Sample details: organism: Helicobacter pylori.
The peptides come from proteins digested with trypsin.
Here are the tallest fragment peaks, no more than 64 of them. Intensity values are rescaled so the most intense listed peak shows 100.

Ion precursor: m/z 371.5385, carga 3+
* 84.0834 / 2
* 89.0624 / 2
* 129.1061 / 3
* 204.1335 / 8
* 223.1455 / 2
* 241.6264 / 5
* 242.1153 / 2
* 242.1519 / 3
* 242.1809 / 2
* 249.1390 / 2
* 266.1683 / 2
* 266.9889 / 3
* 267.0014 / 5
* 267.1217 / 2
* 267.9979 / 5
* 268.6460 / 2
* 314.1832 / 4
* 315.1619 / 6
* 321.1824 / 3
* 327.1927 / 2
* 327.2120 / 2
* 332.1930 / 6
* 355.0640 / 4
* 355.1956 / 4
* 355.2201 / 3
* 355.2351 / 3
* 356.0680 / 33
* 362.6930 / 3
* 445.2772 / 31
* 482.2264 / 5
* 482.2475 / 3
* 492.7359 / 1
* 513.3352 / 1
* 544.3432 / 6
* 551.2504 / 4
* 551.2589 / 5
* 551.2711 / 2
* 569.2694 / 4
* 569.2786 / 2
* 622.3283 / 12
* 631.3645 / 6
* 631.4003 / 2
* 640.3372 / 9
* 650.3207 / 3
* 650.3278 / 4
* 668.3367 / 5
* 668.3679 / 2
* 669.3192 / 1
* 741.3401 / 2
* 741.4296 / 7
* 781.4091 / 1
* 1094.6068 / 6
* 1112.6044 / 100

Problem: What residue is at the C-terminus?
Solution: That is lysine (K).

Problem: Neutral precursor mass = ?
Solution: With 1.00728 as the proton mass, (m/z − 1.00728) × 3 = 1111.594 Da.

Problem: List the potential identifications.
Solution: HKTDSVIQGK (99%)

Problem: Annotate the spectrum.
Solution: 1112.6044 [parent]; 445.2772 [y4]; 640.3372 [a6]; 204.1335 [y2]; 315.1619 [y3-NH3]; 544.3432 [y5]; 332.1930 [y3]; 668.3367 [b6]; 482.2264 [b4]; 551.2589 [b5-H2O]; 314.1832 [y3-H2O]; 569.2694 [b5]; 650.3278 [b6-H2O]; 249.1390 [b2-NH3]; 223.1455 [y4++]; 781.4091 [b7]